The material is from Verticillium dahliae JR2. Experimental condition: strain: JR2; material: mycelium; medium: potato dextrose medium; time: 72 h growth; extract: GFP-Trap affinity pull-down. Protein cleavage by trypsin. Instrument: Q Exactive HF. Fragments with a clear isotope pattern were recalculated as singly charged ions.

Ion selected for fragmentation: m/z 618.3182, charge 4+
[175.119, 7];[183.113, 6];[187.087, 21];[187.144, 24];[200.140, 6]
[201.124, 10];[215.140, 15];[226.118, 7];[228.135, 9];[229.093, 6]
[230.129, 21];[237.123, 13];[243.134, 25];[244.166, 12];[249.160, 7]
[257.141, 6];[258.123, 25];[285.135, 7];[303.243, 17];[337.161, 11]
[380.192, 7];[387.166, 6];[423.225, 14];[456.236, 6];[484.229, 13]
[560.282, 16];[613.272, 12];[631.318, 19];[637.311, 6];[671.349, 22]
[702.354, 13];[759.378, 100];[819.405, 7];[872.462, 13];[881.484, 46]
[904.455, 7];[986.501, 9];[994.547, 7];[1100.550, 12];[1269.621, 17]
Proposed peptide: AWELHKDITYLNNLGAAHFEK (99%)
Molecular formula: C114H168N30O32 | Calculated monoisotopic mass: 2469.2441 Da | Precursor error: -0.2 ppm | Source protein: STI1 domain-containing protein (BJF96_g9530, A0A2J8DBF0) | Species: Verticillium dahliae | Observed mass: 2469.244 Da
Matched peaks:
* 187.14 = int(IT-CO)
* 200.14 = int(LN-CO)
* 215.14 = int(IT)
* 228.14 = int(LN)
* 229.09 = int(NN)
* 230.13 = a2
* 243.13 = int(EL)
* 257.14 = int(HF-CO)
* 258.12 = b2
* 285.14 = int(HF)
* 337.16 = int(GAAH)
* 380.19 = y7²⁺
* 387.17 = b3
* 423.23 = y3
* 560.28 = y4
* 631.32 = y5
* 637.31 = b5
* 702.35 = y6
* 759.38 = y7
* 872.46 = y8
* 986.50 = y9
* 1100.55 = y10